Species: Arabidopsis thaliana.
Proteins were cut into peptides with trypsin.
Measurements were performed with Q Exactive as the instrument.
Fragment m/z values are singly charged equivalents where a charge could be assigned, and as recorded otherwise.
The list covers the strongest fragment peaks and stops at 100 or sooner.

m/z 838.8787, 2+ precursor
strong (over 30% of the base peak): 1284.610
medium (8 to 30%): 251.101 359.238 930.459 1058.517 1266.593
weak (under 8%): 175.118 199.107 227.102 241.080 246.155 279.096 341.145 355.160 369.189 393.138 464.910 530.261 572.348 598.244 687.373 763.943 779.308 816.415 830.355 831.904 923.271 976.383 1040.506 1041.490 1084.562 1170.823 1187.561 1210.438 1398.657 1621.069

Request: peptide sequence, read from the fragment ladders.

The precursor at m/z 838.8787 with charge 2+ has a neutral mass of 1675.743 Da.

y-ion ladder, read starting at the C-terminus, from H2O plus a proton (19.018):
y1 175.118: +156.100 = R
y2 246.155: +71.037 = A
y3 359.238: +113.083 = L/I
y5 572.348: +213.110 = tentatively G + R, or N + V, order unknown
y6 687.373: +115.025 = D
y7 816.415: +129.042 = E
y8 930.459: +114.044 = N
y9 1058.517: +128.058 = Q
y10 1187.561: +129.044 = E
y11 1284.610: +97.049 = P
y12 1398.657: +114.047 = N
Going from the last y ion to the whole peptide (MH+): 278.09 = tentatively D + Y, or F + M, or M + M(+15.99), order unknown

b series, read from the N-terminus, beginning at a proton (1.007):
b2 279.096: +278.089 = tentatively D + Y, or M + M(+15.99), order unknown
b3 393.138: +114.042 = N

Reading, N- to C-terminus: (278.089 Da)NPEQNED(213.110 Da)LAR (unresolved stretches are given as masses). Read L as L or I.

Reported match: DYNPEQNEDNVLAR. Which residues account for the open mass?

- DY: calculated 278.090, observed 278.089
- NV: calculated 213.111, observed 213.110
Calculated mass 1675.744 Da; observed 1675.743 Da.

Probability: 99%
Ions assigned: 175.118 y1, 199.107 internal PE-CO, 227.102 internal PE, 246.155 y2, 251.101 a2, 279.096 b2, 341.145 internal NPE, 355.160 internal PEQ, 359.238 y3, 393.138 b3, 572.348 y5, 598.244 internal PEQNE, 687.373 y6, 816.415 y7, 830.355 precursor-NH3++, 930.459 y8, 1040.506 y9-H2O, 1041.490 y9-NH3, 1058.517 y9, 1187.561 y10, 1266.593 y11-H2O, 1284.610 y11, 1398.657 y12